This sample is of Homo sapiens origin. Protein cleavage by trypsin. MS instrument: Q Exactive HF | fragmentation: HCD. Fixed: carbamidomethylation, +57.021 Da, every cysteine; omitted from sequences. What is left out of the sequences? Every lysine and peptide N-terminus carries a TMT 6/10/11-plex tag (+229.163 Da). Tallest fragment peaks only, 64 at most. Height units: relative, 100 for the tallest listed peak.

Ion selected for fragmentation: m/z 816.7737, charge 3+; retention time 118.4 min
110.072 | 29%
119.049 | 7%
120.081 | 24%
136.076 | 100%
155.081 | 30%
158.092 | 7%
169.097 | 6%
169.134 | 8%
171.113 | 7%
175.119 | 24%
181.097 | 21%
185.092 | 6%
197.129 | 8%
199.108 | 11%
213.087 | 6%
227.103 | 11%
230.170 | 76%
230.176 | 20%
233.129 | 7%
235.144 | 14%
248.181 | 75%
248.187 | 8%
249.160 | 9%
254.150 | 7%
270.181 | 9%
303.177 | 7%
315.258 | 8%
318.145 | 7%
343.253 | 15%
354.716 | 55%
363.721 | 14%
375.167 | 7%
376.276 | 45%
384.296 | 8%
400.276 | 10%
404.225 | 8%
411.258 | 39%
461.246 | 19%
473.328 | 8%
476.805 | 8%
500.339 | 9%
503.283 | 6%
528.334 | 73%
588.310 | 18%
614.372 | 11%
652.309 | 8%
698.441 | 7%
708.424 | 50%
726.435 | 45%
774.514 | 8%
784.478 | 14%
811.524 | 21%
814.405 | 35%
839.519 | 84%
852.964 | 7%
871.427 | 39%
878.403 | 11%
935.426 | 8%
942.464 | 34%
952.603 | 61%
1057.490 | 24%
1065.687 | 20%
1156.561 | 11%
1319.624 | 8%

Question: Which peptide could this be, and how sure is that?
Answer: IGQPTLLLYVDAGPETM(ox)TQR - 99%

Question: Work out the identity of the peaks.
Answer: 136.076 [immonium Y]; 158.092 [y1-NH3]; 175.119 [y1]; 230.170 [tag ion]; 303.177 [y2]; 315.258 [a1]; 318.145 [y5-NH3++]; 343.253 [b1]; 400.276 [b2]; 404.225 [y3]; 500.339 [a3]; 528.334 [b3]; 588.310 [y5-CH4SO]; 652.309 [y5]; 698.441 [a5]; 708.424 [b5-H2O]; 726.435 [b5]; 811.524 [a6]; 814.405 [y7-CH4SO]; 839.519 [b6]; 871.427 [y8-CH4SO]; 878.403 [y7]; 935.426 [y8]; 942.464 [y9-CH4SO]; 952.603 [b7]; 1057.490 [y10-CH4SO]; 1065.687 [b8]; 1156.561 [y11-CH4SO]; 1319.624 [y12-CH4SO]

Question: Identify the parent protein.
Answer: Adenylate kinase isoenzyme 1 (AK1, P00568), residues 109 to 128.

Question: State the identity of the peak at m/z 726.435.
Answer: Identity of m/z 726.435: b5 - the first 5 residues (IGQPT), charge 1+.

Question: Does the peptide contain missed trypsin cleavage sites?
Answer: Missed cleavages: none.

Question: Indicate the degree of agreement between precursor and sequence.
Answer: +2.4 ppm, based on a calculated m/z of 816.7717.